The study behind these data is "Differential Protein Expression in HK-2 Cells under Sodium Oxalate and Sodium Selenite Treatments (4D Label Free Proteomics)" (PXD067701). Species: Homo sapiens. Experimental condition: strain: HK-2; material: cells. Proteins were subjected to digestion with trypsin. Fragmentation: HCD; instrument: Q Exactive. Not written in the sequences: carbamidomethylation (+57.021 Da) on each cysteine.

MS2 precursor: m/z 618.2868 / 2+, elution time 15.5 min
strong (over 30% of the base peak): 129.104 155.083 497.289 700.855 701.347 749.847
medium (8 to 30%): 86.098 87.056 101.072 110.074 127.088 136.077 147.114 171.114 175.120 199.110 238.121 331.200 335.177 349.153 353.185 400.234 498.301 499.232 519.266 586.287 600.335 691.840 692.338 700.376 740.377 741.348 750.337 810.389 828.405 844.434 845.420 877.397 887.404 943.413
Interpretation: YGQM(+15.99)NEPPGAR, confident, 99%
Modifications: oxidation on M4
Chemical formula: C51H78N16O18S
Precursor mass error: +15.3 ppm
Cleavages seen: 5 of 10
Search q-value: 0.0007
Taxon: Homo sapiens
Fragment assignments:
- y5, 497.29
- y7, 740.38
- immonium Y, 136.08
- immonium Q, 101.07
- y1, 175.12
- y8, 887.40
- y4, 400.23
- prec-CH4SO^2, 586.29
- y9-H2O^2, 499.23
- b3, 349.15
- immonium N, 87.06